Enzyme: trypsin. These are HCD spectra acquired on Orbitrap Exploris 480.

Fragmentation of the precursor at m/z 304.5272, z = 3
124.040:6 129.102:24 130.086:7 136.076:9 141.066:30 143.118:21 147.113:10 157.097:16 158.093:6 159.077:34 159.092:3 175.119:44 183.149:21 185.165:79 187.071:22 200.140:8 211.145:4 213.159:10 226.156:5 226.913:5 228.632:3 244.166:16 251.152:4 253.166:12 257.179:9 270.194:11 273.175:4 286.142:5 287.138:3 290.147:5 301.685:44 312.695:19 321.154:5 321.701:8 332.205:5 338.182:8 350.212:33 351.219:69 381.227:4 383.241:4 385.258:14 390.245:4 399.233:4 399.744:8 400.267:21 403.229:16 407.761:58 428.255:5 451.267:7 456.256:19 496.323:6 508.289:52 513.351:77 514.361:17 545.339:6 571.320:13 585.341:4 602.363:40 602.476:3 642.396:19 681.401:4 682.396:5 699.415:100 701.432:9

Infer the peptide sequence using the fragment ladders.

Precursor m/z 304.5272, charge 3+, neutral mass 910.560 Da.

Here is the y series, read from the C-terminus and starting from water plus a proton (19.018):
y1 147.113: +128.095 = K
y2 244.166: +97.053 = P
y3 400.267: +156.101 = R
y4 513.351: +113.084 = L/I
y5 642.396: +129.045 = E
y6 699.415: +57.019 = G
From the last y ion up to MH+: 212.15 = tentatively L/I + V, order unknown

Reading, N- to C-terminus: [212.15 Da]GELRPK (unresolved stretches are given as masses). L = Leu or Ile.

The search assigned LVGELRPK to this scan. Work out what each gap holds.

- LV: calculated 212.152, observed 212.15
Its calculated mass is 910.560 Da, and the precursor gives 910.560.

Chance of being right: 0.99
Explained peaks: y6 at 699.415 | a2 at 185.165 | y4 at 513.351 | y6^2+ at 350.212 | y1-H2O at 129.102 | y3 at 400.267 | y5-H2O^2+ at 312.695 | internal GELR at 456.256 | y5 at 642.396 | y2 at 244.166 | y1 at 147.113 | b2 at 213.159 | y4^2+ at 257.179 | y5^2+ at 321.701 | y7^2+ at 399.744 | y1-NH3 at 130.086 | y4-NH3 at 496.323 | y6-NH3 at 682.396 | internal VGE at 286.142 | y2-H2O at 226.156 | internal ELR-H2O at 381.227 | internal ELR at 399.233 | y6-H2O at 681.401